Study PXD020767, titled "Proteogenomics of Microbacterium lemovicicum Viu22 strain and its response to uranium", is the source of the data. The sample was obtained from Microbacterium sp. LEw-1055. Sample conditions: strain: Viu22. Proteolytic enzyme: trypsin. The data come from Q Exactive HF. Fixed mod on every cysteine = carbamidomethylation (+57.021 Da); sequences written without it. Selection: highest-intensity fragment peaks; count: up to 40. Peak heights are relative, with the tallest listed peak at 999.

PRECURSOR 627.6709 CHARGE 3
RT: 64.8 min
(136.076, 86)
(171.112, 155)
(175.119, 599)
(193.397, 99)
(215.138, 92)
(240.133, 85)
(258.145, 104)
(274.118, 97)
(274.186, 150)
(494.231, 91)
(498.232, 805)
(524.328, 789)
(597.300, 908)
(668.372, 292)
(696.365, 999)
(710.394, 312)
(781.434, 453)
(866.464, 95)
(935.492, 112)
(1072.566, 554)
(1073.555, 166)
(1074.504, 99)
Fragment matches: {"int IG": 171.112, "y1": 175.119, "int IGS-H2O": 240.133, "int IGS": 258.145, "b4": 498.232, "y4": 524.328, "b5": 597.300, "a6": 668.372, "b6": 696.365, "y6": 710.394, "y7": 781.434, "b8": 866.464, "b9-H2O": 935.492, "y10": 1072.566}
Leading candidate: REPDVVIGSFAADHVIR
Reliability: 99%
Close rivals: n/a
Matched intensity: 88%; Neutral mass: 1879.991 Da; Stretches of unproven order: R1-D4, S9-F10, A12-D13, H14-I16